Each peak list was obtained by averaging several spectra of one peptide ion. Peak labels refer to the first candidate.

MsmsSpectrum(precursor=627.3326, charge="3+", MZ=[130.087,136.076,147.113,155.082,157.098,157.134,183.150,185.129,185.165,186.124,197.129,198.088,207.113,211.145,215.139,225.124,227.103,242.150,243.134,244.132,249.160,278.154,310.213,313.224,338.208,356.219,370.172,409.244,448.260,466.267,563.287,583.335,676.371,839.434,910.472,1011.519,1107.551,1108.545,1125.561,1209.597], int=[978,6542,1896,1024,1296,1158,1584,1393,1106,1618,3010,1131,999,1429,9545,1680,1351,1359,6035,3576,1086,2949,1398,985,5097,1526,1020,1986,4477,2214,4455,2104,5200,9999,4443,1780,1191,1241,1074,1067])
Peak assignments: {"147.113": "y1 +K", "278.154": "y2 +M", "448.260": "y4 +GL", "563.287": "y5 +D", "676.371": "y6 +L", "839.434": "y7 +Y", "910.472": "y8 +A", "1011.519": "y9 +T", "1125.561": "y10 +N", "243.134": "b2 +EL", "356.219": "b3 +L", "130.087": "y1-NH3", "1107.551": "y10-H2O", "1108.545": "y10-NH3", "225.124": "b2-H2O", "338.208": "b3-H2O", "409.244": "b4-H2O", "466.267": "b5-H2O", "215.139": "a2", "157.098": "int GV", "157.134": "int LA-CO", "185.129": "int LA", "242.150": "int LAG", "136.076": "imm Y"}
Possible sequences:
1. ELLAGVATNTAYLDGLMK (0.99)
Modified residues: none; Chemical formula: C83H138N20O27S; Calculated monoisotopic mass: 1878.9761 Da; Intensity explained: 76%; Backbone bonds with an ion: 11 of 17; Source protein: Transcription antitermination protein NusB (nusB, P0A780); Protein positions: 50-67; Species: Escherichia coli; Order not shown by the fragments: E1-L2, A4-T8, G15-L16

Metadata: The sample was taken from Escherichia coli. Method used for fragmentation: HCD.